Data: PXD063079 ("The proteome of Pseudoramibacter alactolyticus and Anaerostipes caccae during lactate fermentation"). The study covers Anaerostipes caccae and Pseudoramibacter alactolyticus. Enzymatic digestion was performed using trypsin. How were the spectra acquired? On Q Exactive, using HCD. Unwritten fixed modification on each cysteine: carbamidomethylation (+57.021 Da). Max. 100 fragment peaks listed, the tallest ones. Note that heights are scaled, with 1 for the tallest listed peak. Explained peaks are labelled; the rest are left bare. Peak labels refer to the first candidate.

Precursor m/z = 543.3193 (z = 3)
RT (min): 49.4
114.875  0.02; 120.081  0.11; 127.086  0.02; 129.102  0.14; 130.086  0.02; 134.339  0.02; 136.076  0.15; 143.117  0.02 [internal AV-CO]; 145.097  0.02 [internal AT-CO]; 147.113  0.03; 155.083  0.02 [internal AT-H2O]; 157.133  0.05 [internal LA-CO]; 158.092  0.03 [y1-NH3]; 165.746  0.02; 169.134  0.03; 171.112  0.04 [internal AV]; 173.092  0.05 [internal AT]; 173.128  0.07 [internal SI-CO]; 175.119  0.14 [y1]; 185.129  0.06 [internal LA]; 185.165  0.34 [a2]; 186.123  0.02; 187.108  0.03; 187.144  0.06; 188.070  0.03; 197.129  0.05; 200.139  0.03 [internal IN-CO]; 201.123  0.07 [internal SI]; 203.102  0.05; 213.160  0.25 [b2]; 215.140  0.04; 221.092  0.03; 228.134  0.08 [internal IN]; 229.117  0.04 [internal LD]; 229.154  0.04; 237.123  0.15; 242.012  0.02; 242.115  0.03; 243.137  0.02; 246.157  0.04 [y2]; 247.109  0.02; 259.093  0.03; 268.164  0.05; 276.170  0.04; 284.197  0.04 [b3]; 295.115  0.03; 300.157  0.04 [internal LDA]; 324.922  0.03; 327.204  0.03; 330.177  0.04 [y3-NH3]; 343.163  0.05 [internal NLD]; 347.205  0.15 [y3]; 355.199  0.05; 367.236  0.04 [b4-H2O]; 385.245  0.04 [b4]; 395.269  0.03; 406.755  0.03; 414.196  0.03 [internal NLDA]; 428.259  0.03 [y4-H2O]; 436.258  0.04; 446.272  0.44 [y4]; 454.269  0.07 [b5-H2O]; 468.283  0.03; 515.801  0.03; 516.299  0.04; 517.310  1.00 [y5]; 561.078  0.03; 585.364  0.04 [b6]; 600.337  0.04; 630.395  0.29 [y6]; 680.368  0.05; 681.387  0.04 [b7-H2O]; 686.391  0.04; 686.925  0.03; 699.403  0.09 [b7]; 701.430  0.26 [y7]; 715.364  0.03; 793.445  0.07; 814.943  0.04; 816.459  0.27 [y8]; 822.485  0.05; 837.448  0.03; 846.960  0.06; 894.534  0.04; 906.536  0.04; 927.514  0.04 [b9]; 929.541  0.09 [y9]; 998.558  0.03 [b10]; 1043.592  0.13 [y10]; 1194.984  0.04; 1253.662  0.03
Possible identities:
* VLATSINLDAIAVTAR: almost certain
Modifications: none; Mass error: +3.4 ppm; Matched intensity: 68%; From protein: GHMP kinase, N-terminal domain protein (ANACAC_01002, B0MBI1); Residues: 76-91; Organism: Anaerostipes caccae; Observed mass: 1626.936 Da